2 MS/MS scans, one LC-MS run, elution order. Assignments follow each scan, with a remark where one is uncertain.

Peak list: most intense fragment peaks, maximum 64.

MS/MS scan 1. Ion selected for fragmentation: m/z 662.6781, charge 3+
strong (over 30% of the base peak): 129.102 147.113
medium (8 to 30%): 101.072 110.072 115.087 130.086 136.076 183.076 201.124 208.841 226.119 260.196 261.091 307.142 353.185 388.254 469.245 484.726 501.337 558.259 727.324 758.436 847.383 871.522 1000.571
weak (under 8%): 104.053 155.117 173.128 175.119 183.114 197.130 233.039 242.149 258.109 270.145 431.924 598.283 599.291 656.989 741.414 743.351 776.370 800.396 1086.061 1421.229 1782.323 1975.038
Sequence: (+26.02)-AQKDEEKMEIQEIQLK, good
Bond coverage: 11 of 15
Organism: Homo sapiens
Ions assigned: 129.102 = y1-H2O, 147.113 = y1, 130.086 = y1-NH3, 226.119 = b2, 758.436 = y6, 260.196 = y2, 727.324 = b6, 484.726 = b8-H2O++, 558.259 = b9++, 1000.571 = y8, 469.245 = b4, 261.091 = internal-ME, 388.254 = y3, 871.522 = y7, 501.337 = y4, 101.072 = immonium Q, 242.149 = internal-IQ, 741.414 = y6-NH3, 258.109 = internal-QE, 743.351 = b12++, 598.283 = b5, 104.053 = immonium M

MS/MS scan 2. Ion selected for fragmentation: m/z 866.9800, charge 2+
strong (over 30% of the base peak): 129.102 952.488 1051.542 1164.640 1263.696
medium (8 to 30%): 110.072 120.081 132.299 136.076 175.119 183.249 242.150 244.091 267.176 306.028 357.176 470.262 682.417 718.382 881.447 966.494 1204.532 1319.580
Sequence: (+26.02)-SKDIVLVAYSALGSQR, fair
Ions assigned: 952.488 = y9, 1164.640 = y11, 1051.542 = y10, 1263.696 = y12, 136.076 = immonium Y, 175.119 = y1, 357.176 = b3, 881.447 = y8, 470.262 = b4, 242.150 = b2, 682.417 = b6, 718.382 = y7

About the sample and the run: Sample organism: Homo sapiens. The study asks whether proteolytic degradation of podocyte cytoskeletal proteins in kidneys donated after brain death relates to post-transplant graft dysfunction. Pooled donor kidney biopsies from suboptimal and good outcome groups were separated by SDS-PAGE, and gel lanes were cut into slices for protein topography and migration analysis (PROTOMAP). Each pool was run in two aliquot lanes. Experimental condition: run type: fraction series; material: kidney cortex biopsy, pooled; fraction: gel slice 16. Cleavage enzyme: trypsin. MS/MS acquired on Q Exactive HF.